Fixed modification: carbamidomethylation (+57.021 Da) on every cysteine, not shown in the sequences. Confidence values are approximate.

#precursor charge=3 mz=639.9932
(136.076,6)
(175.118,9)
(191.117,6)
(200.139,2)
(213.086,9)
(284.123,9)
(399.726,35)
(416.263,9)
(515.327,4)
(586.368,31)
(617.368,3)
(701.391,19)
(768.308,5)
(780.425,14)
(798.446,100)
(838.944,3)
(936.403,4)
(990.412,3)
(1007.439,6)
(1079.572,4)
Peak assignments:
ion	m/z
y1	175.118
a2	191.117
internal PD	213.086
internal PDA	284.123
y7^2+	399.726
y3	416.263
y4	515.327
y5	586.368
y6	701.391
b7	768.308
y7-H2O	780.425
y7	798.446
b9	936.403
b10-NH3	990.412
b10	1007.439
ID: AFNFCAGPAALPDAVLQR
Confidence in the match: 0.99
Modifications: only the fixed ones
Molecular formula: C86H132N24O24S
Calculated monoisotopic mass: 1916.9567 Da
Mass error: +0.6 ppm
Explained intensity: 94%
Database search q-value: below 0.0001
Measured neutral mass: 1916.958 Da
Stretches of unproven order: A1-G7, P8-A9, L16-Q17

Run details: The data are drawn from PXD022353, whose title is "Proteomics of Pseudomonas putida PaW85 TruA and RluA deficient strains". Sample: Pseudomonas putida KT2440. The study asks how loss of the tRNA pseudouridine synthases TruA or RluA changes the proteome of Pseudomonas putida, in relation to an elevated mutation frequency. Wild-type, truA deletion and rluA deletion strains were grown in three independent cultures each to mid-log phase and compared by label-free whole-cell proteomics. Cells grown in M9 glucose + casamino acids to mid-log (OD580 ~1.0); whole-cell proteome trypsin digested; label-free LC-MS/MS on Agilent 1200 nanoLC with LTQ Orbitrap XL; MaxQuant/Perseus quantification. Sample conditions: strain: PaW85 (KT2440 isogenic); material: whole cells; genotype: truA deletion; medium: M9 glucose + casamino acids; time: mid-log phase. Digest: trypsin. Spectra from LTQ Orbitrap XL.